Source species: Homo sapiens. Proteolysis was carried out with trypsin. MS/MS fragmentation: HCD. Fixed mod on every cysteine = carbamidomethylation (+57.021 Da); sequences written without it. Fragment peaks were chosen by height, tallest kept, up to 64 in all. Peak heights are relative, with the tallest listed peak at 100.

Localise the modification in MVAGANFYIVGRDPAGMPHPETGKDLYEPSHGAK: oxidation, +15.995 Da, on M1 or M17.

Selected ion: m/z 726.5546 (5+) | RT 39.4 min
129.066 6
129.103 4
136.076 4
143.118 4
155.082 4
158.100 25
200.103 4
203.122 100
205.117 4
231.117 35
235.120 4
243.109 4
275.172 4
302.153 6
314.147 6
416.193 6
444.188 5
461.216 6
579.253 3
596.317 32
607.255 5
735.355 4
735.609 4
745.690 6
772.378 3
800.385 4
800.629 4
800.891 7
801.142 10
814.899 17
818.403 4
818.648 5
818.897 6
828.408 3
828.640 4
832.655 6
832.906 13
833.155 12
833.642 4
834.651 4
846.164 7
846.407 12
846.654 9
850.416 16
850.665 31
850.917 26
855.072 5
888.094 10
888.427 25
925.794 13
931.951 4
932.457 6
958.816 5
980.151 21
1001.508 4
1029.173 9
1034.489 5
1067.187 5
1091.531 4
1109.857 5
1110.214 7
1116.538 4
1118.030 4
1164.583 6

The residue carrying it is M17: MVAGANFYIVGRDPAGM(+15.99)PHPETGKDLYEPSHGAK. M17 fits b2 at 231.117, y26+++ at 925.794 and y27+++ at 980.151; the alternative, M1, fails to.

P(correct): 99%
Peak assignments:
mz,ion
129.066,AG internal
129.103,y1-H2O
136.076,immonium Y
200.103,AGA internal
203.122,a2
231.117,b2
235.120,PH internal
243.109,GAN internal
275.172,y3
302.153,b3
314.147,AGAN internal
461.216,PHPE internal
596.317,y6
745.690,y21+++
814.899,y15++
855.072,y24+++
888.094,y25+++
888.427,y8
925.794,y26+++
931.951,y17++
932.457,b18++
980.151,y27+++
1001.508,y9
1029.173,y28+++
1067.187,y29+++
1109.857,y31+++
1116.538,y10
1118.030,y21++